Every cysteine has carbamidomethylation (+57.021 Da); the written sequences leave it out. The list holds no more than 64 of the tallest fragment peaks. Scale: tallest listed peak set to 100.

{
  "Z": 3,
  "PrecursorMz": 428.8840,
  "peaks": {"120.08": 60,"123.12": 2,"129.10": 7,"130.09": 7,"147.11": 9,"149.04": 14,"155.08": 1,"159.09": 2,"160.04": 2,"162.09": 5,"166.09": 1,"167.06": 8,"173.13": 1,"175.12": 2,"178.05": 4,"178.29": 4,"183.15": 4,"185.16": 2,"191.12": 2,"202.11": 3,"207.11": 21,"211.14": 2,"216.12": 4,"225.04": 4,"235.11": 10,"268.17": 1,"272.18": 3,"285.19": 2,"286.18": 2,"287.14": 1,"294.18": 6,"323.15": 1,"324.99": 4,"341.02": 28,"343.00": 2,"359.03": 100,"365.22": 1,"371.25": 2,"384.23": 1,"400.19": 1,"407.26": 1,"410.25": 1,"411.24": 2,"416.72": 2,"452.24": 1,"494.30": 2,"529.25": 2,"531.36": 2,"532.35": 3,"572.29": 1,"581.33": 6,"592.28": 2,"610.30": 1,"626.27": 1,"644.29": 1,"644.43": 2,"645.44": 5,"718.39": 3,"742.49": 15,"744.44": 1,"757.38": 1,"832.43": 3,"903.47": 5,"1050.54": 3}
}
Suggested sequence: FSFANHSSLFK 0.99
Modified residues: none
Formula: C61H85N15O16
Precursor mass error: +0.2 ppm
Matched intensity: 36%
Bond coverage: 9 of 10
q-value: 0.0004
Species: Mus musculus
Order not fixed by the main ion series: F1-S2
Annotation: 120.08 = immonium F; 207.11 = a2; 235.11 = b2; 147.11 = y1; 129.10 = y1-H2O; 130.09 = y1-NH3; 294.18 = y2; 581.33 = y5; 903.47 = y8; 832.43 = y7; 718.39 = y6; 1050.54 = y9; 416.72 = y7^2+; 494.30 = y4; 452.24 = y8^2+; 323.15 = int(ANH); 407.26 = y3

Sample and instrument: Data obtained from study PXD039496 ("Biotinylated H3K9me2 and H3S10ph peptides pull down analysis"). The origin of the sample is Mus musculus. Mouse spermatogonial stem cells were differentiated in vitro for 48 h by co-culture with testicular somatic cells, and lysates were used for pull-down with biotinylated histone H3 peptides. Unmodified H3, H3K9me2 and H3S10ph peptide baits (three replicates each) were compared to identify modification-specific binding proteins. The sample: strain: EGFP-SSC cell line; material: spermatogonial stem cell lysate; treatment: H3S10ph peptide bait; time: 48 h differentiation co-culture; extract: biotin-streptavidin peptide pull-down, on-bead digest. Proteins were subjected to digestion with trypsin. Spectrometer: Orbitrap Fusion Lumos. Fragment peaks have been charge-reduced to 1+ wherever their charge could be determined.